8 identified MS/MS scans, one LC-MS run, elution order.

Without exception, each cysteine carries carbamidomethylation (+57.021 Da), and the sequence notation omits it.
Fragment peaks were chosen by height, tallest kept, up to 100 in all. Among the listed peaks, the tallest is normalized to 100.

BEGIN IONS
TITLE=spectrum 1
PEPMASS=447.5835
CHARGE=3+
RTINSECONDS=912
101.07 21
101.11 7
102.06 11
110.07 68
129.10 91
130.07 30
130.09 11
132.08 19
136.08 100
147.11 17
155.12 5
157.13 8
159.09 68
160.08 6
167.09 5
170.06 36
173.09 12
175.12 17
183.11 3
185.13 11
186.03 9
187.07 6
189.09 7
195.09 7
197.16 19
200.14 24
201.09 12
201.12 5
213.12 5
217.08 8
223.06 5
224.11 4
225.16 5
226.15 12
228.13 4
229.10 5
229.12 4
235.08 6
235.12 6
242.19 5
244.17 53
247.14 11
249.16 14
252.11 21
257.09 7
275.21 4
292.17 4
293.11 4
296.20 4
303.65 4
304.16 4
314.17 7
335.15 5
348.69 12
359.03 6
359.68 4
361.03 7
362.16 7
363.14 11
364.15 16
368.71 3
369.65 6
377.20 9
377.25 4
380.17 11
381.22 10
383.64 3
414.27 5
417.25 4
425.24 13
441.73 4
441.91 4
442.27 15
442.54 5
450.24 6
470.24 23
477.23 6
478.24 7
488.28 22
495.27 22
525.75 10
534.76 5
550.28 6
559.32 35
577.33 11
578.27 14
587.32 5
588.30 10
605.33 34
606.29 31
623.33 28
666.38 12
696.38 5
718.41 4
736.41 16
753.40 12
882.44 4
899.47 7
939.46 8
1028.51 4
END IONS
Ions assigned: y1 +K = 147.11, y2 +P = 244.17, y3 +H = 381.22, y4 +N = 495.27, y5 +Q = 623.33, y6 +L = 736.41, y6++ = 368.71, y7 +Y = 899.47, y7++ = 450.24, y8 +E = 1028.51, y9++ +A = 550.28, b2 +KI = 242.19, b4 +AE = 442.27, b5 +Y = 605.33, b6 +L = 718.41, y1-H2O = 129.10, y1-NH3 = 130.09, y2-H2O = 226.15, y4-NH3 = 478.24, y5-NH3 = 606.29, y5-NH3++ = 303.65, y7-NH3 = 882.44, y7-NH3++ = 441.73, b2-NH3 = 225.16, b3-NH3 = 296.20, b4-NH3 = 425.24, b4-NH3++ = 213.12, b5-H2O = 587.32, b5-NH3 = 588.30, a1 = 101.11, a4 = 414.27, a5 = 577.33, p-NH3+++ = 441.91, internal IAE = 314.17, internal AEY = 364.15, internal QNH = 380.17, internal IAEY = 477.23, imm. Q = 101.07, imm. E = 102.06, imm. H = 110.07, imm. Y = 136.08
Leading candidate: KIAEYLQNHPK (0.99)
Mods: none
Monoisotopic mass: 1339.7248 Da
Looks chimeric with: WSEGEGHAAIER, charge 3, m/z 447.88; its peaks: y1 = 175.12, y2 = 304.16, y3 = 417.25, y4 = 488.28, y5 = 559.32, y6 = 696.38, y7 = 753.40, y9 = 939.46

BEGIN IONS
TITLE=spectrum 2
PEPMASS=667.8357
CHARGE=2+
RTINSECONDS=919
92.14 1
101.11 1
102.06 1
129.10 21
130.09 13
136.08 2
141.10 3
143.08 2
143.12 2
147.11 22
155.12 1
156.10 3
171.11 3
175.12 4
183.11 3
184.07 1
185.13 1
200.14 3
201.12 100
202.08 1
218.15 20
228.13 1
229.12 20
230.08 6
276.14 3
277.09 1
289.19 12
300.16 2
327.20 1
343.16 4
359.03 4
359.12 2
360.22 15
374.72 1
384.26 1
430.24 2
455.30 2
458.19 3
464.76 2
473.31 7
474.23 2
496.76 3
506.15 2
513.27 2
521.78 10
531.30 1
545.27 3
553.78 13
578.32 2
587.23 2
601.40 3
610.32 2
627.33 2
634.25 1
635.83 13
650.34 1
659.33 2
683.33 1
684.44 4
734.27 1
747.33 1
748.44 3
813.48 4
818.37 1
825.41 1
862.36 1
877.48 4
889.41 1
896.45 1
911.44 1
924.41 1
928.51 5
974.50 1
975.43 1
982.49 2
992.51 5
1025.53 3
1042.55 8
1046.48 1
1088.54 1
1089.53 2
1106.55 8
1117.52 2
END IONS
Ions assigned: y1 +K = 147.11, y2 +A = 218.15, y3 +A = 289.19, y4 +A = 360.22, y5 +I = 473.31, y6 +K = 601.40, y7 +M[+15.9949] = 748.44, y7++ = 374.72, y8 +E = 877.48, y9 +D = 992.51, y9++ = 496.76, y10 +N = 1106.55, y10++ = 553.78, y11++ +I = 610.32, b2 +DI = 229.12, b3 +N = 343.16, b4 +D = 458.19, b5 +E = 587.23, b6 +M[+15.9949] = 734.27, b7 +K = 862.36, b9 +IA = 1046.48, b10 +A = 1117.52, y1-H2O = 129.10, y1-NH3 = 130.09, y2-H2O = 200.14, y7-CH4SO = 684.44, y8-CH4SO = 813.48, y8-H2O++ = 430.24, y9-CH4SO = 928.51, y9-H2O = 974.50, y9-CH4SO++ = 464.76, y10-CH4SO = 1042.55, y10-H2O = 1088.54, y10-NH3 = 1089.53, y10-CH4SO++ = 521.78, y10-NH3++ = 545.27, y11-CH4SO++ = 578.32, b8-CH4SO = 911.44, b9-CH4SO = 982.49, a2 = 201.12, p-CH4SO++ = 635.83, p-NH3++ = 659.33, internal AA = 143.08, internal IA = 185.13, internal ND-CO = 202.08, internal IN = 228.13, internal ND = 230.08, internal M[+15.9949]K = 276.14, internal EM[+15.9949] = 277.09, internal IAAA = 327.20, internal NDE = 359.12, internal KIAA = 384.26, internal NDEM[+15.9949] = 506.15, imm. K = 101.11, imm. E = 102.06
Leading candidate: DINDEM[+15.9949]KIAAAK (0.99)
Mods: oxidation on M6
Monoisotopic mass: 1333.6548 Da

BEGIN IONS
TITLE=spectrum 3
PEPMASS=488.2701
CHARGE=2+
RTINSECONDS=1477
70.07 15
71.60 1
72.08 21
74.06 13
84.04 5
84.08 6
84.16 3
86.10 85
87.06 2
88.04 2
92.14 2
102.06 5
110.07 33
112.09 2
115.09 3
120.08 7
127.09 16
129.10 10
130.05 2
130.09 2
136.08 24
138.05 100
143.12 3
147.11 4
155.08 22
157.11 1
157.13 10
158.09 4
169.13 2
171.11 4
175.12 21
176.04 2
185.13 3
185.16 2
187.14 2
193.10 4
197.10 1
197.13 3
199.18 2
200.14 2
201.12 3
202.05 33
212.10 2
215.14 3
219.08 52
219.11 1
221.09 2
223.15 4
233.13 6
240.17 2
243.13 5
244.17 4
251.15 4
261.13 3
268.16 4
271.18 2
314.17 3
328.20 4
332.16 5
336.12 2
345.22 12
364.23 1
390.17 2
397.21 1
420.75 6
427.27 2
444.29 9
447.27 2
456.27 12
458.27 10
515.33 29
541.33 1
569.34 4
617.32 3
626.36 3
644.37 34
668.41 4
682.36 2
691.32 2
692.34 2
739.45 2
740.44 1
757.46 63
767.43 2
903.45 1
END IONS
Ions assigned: y1 +R = 175.12, y3 +GL = 345.22, y4 +V = 444.29, y5 +A = 515.33, y6 +E = 644.37, y7 +L = 757.46, b2 +AM[+15.9949] = 219.08, b3 +L = 332.16, y1-H2O = 157.11, y1-NH3 = 158.09, y2-NH3 = 271.18, y3-NH3 = 328.20, y4-NH3 = 427.27, y6-H2O = 626.36, y7-H2O = 739.45, y7-NH3 = 740.44, b2-CH4SO = 155.08, b3-CH4SO = 268.16, b4-CH4SO = 397.21, p-CH4SO++ = 456.27, internal AV-CO = 143.12, internal AV = 171.11, internal LE-CO = 215.14, internal M[+15.9949]L-CO = 233.13, internal LE = 243.13, internal M[+15.9949]L = 261.13, internal LEA = 314.17, internal M[+15.9949]LE = 390.17, imm. V = 72.08, imm. E-H2O = 84.04, imm. L/I = 86.10, imm. E = 102.06, imm. R-NH3 = 112.09
Leading candidate: AM[+15.9949]LEAVGLR (0.99)
Mods: oxidation on M2
Monoisotopic mass: 974.5219 Da

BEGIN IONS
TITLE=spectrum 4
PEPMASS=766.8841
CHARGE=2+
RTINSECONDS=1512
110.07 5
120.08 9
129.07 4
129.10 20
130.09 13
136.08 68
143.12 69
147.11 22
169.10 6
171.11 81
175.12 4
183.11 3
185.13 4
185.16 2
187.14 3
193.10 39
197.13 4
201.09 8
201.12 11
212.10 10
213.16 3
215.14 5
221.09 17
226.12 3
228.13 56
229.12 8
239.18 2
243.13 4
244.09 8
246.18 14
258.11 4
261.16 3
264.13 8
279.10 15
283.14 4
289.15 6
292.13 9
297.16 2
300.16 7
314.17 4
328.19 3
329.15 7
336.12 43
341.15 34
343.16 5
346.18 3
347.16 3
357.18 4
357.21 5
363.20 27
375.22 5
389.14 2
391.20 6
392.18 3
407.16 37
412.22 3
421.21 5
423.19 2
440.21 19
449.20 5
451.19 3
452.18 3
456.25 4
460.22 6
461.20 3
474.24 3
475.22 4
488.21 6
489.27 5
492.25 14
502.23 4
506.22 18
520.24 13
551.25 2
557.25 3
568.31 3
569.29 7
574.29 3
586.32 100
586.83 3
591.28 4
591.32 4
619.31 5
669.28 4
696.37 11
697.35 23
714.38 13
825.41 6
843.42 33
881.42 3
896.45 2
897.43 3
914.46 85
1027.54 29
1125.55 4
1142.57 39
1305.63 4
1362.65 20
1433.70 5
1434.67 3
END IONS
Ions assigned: y1 +K = 147.11, y2 +V = 246.18, y3 +E = 375.22, y4 +N = 489.27, y5 +P = 586.32, y6 +Q = 714.38, y7 +E = 843.42, y8 +A = 914.46, y9 +I = 1027.54, y10 +D = 1142.57, y11 +Y = 1305.63, y12 +G = 1362.65, y13 +A = 1433.70, b2 +VA = 171.11, b3 +G = 228.13, b4 +Y = 391.20, b5 +D = 506.22, b6 +I = 619.31, y1-H2O = 129.10, y1-NH3 = 130.09, y3-H2O = 357.21, y5-H2O = 568.31, y5-NH3 = 569.29, y6-H2O = 696.37, y6-NH3 = 697.35, y7-H2O = 825.41, y8-H2O = 896.45, y8-NH3 = 897.43, y10-NH3 = 1125.55, b5-H2O = 488.21, a2 = 143.12, a4 = 363.20, a6 = 591.32, internal AG = 129.07, internal IA = 185.13, internal GY-CO = 193.10, internal AE = 201.09, internal DI-CO = 201.12, internal PN = 212.10, internal GY = 221.09, internal QP = 226.12, internal DI = 229.12, internal NE = 244.09, internal EQ = 258.11, internal YD = 279.10, internal AGY = 292.13, internal DIA = 300.16, internal IAE = 314.17, internal AEQ = 329.15, internal GYD = 336.12, internal PNE = 341.15, internal NEV = 343.16, internal YDI = 392.18, internal AGYD = 407.16, internal PNEV = 440.21, internal GYDI = 449.20, imm. Y = 136.08
Leading candidate: VAGYDIAEQPNEVK (0.99)
Mods: none
Monoisotopic mass: 1531.7518 Da

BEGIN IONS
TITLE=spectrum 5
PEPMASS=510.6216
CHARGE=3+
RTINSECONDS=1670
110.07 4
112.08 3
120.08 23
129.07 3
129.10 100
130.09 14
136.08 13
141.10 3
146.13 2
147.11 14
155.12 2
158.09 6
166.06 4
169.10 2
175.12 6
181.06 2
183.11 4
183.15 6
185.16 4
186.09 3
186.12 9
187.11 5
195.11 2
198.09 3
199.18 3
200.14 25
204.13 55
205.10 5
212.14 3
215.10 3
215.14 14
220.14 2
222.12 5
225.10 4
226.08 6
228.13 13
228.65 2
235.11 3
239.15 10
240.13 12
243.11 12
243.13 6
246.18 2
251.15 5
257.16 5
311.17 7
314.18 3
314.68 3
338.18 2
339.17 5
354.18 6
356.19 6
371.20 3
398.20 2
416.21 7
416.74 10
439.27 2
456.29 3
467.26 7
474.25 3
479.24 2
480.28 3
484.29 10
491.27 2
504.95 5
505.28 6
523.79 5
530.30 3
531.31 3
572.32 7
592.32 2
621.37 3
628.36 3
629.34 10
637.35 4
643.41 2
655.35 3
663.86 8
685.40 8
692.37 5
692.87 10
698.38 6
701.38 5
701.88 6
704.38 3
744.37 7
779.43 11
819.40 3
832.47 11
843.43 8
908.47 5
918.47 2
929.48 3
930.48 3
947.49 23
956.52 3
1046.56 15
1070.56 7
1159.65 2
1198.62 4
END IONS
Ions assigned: y1 +K = 147.11, y2 +G = 204.13, y4 +PD = 416.21, y5 +R = 572.32, y6 +L = 685.40, y7 +F = 832.47, y7++ = 416.74, y8 +D = 947.49, y8++ = 474.25, y9 +V = 1046.56, y9++ = 523.79, y10 +I = 1159.65, y11++ +N = 637.35, y12++ +Q = 701.38, b2 +KQ = 257.16, b3 +N = 371.20, b4 +I = 484.29, b6 +VD = 698.38, b11++ = 663.86, b12++ +G = 692.37, y1-H2O = 129.10, y1-NH3 = 130.09, y2-H2O = 186.12, y2-NH3 = 187.11, y4-H2O = 398.20, y8-H2O = 929.48, y12-NH3++ = 692.87, b2-H2O = 239.15, b2-NH3 = 240.13, b2-H2O++ = 120.08, b3-NH3 = 354.18, b4-NH3 = 467.26, b11-NH3++ = 655.35, a4 = 456.29, p-NH3+++ = 504.95, internal NI-CO = 200.14, internal VD = 215.10, internal NI = 228.13, internal QN = 243.11, internal QNI = 356.19, p-NH3+++ isotope = 505.28, y12++ isotope = 701.88, y8-H2O isotope = 930.48
Leading candidate: KQNIVDFLRPDGK (0.99)
Mods: none
Monoisotopic mass: 1528.8362 Da

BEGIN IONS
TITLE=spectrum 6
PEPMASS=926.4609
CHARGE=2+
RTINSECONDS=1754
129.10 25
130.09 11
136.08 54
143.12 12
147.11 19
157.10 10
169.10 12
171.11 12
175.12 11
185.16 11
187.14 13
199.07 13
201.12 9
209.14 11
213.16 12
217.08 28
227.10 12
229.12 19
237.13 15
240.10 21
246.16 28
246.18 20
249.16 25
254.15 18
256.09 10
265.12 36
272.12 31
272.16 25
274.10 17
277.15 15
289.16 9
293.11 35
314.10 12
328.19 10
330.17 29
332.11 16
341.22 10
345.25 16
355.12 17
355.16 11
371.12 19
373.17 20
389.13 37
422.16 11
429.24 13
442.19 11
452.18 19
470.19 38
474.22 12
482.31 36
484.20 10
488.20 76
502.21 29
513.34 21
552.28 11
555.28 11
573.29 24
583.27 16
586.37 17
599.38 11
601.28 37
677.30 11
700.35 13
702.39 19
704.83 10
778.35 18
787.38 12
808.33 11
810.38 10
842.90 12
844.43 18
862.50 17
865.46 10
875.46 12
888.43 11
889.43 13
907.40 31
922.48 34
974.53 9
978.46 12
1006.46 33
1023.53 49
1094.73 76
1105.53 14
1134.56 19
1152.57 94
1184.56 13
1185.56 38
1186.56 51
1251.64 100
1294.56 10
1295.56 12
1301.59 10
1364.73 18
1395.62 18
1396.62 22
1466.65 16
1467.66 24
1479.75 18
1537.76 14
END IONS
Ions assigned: y1 +K = 147.11, y2 +V = 246.18, y3 +V = 345.25, y4 +H = 482.31, y6 +GY = 702.39, y7 +Y = 865.46, y8 +G = 922.48, y9 +T = 1023.53, y10 +E = 1152.57, y11 +V = 1251.64, y12 +I = 1364.73, y13 +D = 1479.75, b2 +VG = 157.10, b3 +D = 272.12, b4 +T = 373.17, b5 +D = 488.20, b6 +I = 601.28, b7 +V = 700.35, y1-NH3 = 130.09, y10-H2O = 1134.56, b4-H2O = 355.16, b5-H2O = 470.19, b6-H2O = 583.27, a2 = 129.10, a6 = 573.29, internal GDT-H2O = 256.09, internal GDT = 274.10, internal DTD-H2O = 314.10, internal DIV = 328.19, internal TDI = 330.17, internal DTD = 332.11, internal GDTD = 389.13, internal TDIV = 429.24, imm. Y = 136.08
Leading candidate: VGDTDIVETGYGYHVVK (0.99)
Mods: none
Monoisotopic mass: 1850.9050 Da

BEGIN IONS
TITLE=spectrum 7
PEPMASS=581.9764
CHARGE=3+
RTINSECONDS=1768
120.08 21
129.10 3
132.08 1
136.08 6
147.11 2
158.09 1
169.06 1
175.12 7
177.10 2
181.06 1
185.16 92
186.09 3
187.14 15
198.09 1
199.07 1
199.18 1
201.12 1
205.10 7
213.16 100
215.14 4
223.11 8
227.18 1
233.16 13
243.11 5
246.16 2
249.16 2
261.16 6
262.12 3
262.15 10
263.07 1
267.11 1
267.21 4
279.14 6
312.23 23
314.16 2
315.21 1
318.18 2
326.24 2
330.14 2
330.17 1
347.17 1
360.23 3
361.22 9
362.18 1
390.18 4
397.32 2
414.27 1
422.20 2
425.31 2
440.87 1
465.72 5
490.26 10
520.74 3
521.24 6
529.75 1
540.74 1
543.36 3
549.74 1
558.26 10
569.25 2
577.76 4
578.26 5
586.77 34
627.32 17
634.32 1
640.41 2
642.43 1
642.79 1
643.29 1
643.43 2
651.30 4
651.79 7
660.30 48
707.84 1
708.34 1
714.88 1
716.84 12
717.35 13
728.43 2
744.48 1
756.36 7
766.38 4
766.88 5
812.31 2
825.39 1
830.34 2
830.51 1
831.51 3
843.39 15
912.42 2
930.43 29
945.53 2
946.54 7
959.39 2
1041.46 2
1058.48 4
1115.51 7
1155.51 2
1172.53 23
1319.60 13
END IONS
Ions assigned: y1 +R = 175.12, y2 +S = 262.15, y3 +V = 361.22, y4 +E = 490.26, y5 +H = 627.32, y5++ = 314.16, y6 +E = 756.36, y7 +S = 843.39, y7++ = 422.20, y8 +S = 930.43, y8++ = 465.72, y9 +Q = 1058.48, y9++ = 529.75, y10 +G = 1115.51, y10++ = 558.26, y11 +G = 1172.53, y11++ = 586.77, y12 +F = 1319.60, y12++ = 660.30, y13++ +I = 716.84, y14++ +V = 766.38, b2 +VL = 213.16, b3 +V = 312.23, b4 +I = 425.31, y1-NH3 = 158.09, y7-H2O = 825.39, y8-H2O = 912.42, y9-NH3 = 1041.46, y9-H2O++ = 520.74, y9-NH3++ = 521.24, y10-NH3++ = 549.74, y11-NH3 = 1155.51, y11-H2O++ = 577.76, y11-NH3++ = 578.26, y12-H2O++ = 651.30, y12-NH3++ = 651.79, y13-H2O++ = 707.84, a2 = 185.16, a4 = 397.32, internal FG-CO = 177.10, internal GQ = 186.09, internal FG = 205.10, internal IF-CO = 233.16, internal GGQ = 243.11, internal IF = 261.16, internal FGG = 262.12, internal EH = 267.11, internal IFG = 318.18, internal LVI = 326.24, internal GGQS = 330.14, internal VIF = 360.23, internal FGGQ = 390.18, imm. F = 120.08, y13-H2O++ isotope = 708.34, y13++ isotope = 717.35, y14++ isotope = 766.88
Leading candidate: VLVIFGGQSSEHEVSR (0.99)
Mods: none
Monoisotopic mass: 1742.8951 Da

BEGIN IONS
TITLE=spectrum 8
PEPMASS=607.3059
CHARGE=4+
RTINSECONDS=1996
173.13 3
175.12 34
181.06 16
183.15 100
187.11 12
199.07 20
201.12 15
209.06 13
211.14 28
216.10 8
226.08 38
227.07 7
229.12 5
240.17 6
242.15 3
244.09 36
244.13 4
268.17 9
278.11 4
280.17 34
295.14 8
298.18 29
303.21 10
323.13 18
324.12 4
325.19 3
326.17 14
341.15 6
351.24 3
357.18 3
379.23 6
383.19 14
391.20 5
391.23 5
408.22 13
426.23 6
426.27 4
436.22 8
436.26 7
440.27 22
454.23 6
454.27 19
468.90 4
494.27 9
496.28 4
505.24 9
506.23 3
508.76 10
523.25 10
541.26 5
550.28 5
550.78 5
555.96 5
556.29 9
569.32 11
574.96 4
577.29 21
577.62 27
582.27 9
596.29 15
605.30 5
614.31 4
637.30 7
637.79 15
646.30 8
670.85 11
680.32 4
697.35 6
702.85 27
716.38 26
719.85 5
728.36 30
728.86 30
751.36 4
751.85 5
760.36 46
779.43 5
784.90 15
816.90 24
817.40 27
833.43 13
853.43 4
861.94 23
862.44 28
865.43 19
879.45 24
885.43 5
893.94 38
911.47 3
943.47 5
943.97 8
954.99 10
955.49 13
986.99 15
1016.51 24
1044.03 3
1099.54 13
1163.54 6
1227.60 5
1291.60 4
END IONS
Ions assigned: y1 +R = 175.12, y2 +K = 303.21, y3 +H = 440.27, y4 +E = 569.32, y5 +F = 716.38, y6 +Y = 879.45, y7 +H = 1016.51, y7++ = 508.76, y8 +M[+15.9949] = 1163.54, y8++ = 582.27, y9 +Q = 1291.60, y9++ = 646.30, y10++ +L = 702.85, y10+++ = 468.90, y11++ +D = 760.36, y12++ +L = 816.90, y13++ +P = 865.43, y13+++ = 577.29, y14++ +G = 893.94, y14+++ = 596.29, y15++ +V = 943.47, y16++ +S = 986.99, b2 +EN = 244.09, b3 +P = 341.15, b4 +I = 454.23, b5 +S = 541.26, b7 +VG = 697.35, y8-CH4SO = 1099.54, y8-CH4SO++ = 550.28, y9-CH4SO = 1227.60, y9-CH4SO++ = 614.31, y9-H2O++ = 637.30, y9-NH3++ = 637.79, y10-CH4SO++ = 670.85, y11-CH4SO++ = 728.36, y11-NH3++ = 751.85, y12-CH4SO++ = 784.90, y13-CH4SO++ = 833.43, y14-CH4SO++ = 861.94, y14-NH3++ = 885.43, y15-CH4SO++ = 911.47, y16-CH4SO++ = 954.99, b2-H2O = 226.08, b2-NH3 = 227.07, b3-H2O = 323.13, b3-NH3 = 324.12, b4-H2O = 436.22, b5-H2O = 523.25, b7-NH3 = 680.32, a2 = 216.10, a4 = 426.23, internal IS-CO = 173.13, internal PI-CO = 183.15, internal SV = 187.11, internal IS = 201.12, internal PI = 211.14, internal LD = 229.12, internal LQ = 242.15, internal SVG = 244.13, internal GPL = 268.17, internal PIS-H2O = 280.17, internal PIS = 298.18, internal NPI = 325.19, internal PLD = 326.17, internal DLQ = 357.18, internal GPLD = 383.19, internal PISVG = 454.27, y8-CH4SO++ isotope = 550.78, y13+++ isotope = 577.62, y11-CH4SO++ isotope = 728.86, y12++ isotope = 817.40, y14-CH4SO++ isotope = 862.44, y15++ isotope = 943.97, y16-CH4SO++ isotope = 955.49
Leading candidate: ENPISVGPLDLQM[+15.9949]HYFEHKR (0.99)
Mods: oxidation on M13
Monoisotopic mass: 2425.1849 Da

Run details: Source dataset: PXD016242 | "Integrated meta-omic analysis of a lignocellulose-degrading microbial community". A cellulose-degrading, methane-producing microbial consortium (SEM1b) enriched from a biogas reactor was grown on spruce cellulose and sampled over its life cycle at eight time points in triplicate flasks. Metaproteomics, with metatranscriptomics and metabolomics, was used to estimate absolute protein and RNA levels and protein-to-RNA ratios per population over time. The protein sample was treated with trypsin for digestion. Mass spectrometer: Q Exactive. Fragmentation method: HCD.